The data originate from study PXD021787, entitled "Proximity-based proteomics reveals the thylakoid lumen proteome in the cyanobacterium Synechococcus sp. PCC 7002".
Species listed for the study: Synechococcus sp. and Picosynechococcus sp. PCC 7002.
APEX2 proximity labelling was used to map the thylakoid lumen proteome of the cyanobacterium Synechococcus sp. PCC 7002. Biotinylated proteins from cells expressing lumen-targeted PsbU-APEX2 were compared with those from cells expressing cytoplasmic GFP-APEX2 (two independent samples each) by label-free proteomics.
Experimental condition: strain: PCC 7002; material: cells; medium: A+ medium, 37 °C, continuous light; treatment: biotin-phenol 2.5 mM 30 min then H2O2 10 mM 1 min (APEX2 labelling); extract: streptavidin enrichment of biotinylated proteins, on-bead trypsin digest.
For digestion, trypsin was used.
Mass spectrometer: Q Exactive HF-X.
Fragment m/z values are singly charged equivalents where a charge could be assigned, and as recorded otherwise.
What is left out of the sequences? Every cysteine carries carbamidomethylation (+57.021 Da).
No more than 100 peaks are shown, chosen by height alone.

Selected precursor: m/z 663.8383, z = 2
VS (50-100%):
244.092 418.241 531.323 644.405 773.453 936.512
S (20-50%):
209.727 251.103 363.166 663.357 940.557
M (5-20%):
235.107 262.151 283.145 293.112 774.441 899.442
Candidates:
1) AGDFYEILGVSR	99%
Elemental formula: C60H91N15O19; Precursor error: +0.4 ppm; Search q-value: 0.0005; Precursor neutral mass: 1325.662 Da; Order not shown by the fragments: A1-D3, G9-V10, S11-R12
Annotated peaks: b3 244.092, y2 262.151, int YE 293.112, y4 418.241, y5 531.323, y6 644.405, y7 773.453, y8 936.512